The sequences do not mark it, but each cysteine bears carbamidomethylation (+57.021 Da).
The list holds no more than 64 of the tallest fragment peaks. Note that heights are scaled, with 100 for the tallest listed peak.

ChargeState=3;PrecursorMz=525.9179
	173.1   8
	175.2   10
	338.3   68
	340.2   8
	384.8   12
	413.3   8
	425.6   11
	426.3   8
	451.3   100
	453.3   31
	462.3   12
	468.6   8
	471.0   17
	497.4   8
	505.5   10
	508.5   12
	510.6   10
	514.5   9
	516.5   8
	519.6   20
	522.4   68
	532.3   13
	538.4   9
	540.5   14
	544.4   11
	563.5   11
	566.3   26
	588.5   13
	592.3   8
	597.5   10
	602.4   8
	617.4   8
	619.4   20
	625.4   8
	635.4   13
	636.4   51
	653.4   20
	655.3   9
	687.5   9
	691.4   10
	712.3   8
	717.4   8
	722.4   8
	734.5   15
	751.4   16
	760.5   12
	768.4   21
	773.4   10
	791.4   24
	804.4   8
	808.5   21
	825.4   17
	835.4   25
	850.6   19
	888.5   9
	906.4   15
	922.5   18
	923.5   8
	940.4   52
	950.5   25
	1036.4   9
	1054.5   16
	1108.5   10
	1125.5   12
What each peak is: {"y1 +R": 175.2, "y3 +LY": 451.3, "y4 +A": 522.4, "y5 +N": 636.4, "y6 +D": 751.4, "y7 +G": 808.5, "y8++ +D": 462.3, "b4": 453.3, "b5 +L": 566.3, "b6 +S": 653.4, "b7 +D": 768.4, "b7++": 384.8, "b8 +G": 825.4, "b8++": 413.3, "b9 +D": 940.4, "b9++": 471.0, "b10 +N": 1054.5, "b11 +A": 1125.5, "b11++": 563.5, "y5-NH3": 619.4, "y6-NH3": 734.5, "y7-NH3": 791.4, "y8-NH3": 906.4, "b6-H2O": 635.4, "b9-H2O": 922.5, "a2": 173.1, "a5": 538.4, "a6": 625.4, "y2 or b3": 338.3}
Possible peptides: {"LSHDLSDGDNALYR": "99%"}
Precursor error: -0.4 ppm; Share of listed intensity explained: 65%; Bonds covered: 9 of 13; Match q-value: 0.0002; Precursor neutral mass: 1574.732 Da; Residues the ladder does not order: L1-D4, L12-Y13

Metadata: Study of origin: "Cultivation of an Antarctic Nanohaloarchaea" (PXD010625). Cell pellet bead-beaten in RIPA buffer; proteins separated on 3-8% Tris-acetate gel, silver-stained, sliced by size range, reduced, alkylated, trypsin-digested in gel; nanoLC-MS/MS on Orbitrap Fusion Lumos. Recorded for this sample: run type: fraction series; organism: Candidatus Nanohaloarchaeum antarcticus with Halorubrum lacusprofundi (enrichment co-culture); material: cells (whole cell protein extract); extract: SDS-PAGE gel slice, in-gel trypsin digest; fraction: gel slice 52-95 kDa. Proteins were subjected to digestion with trypsin. The spectra were recorded on Orbitrap Fusion Lumos. Expect fragment mass errors of up to 0.5 m/z.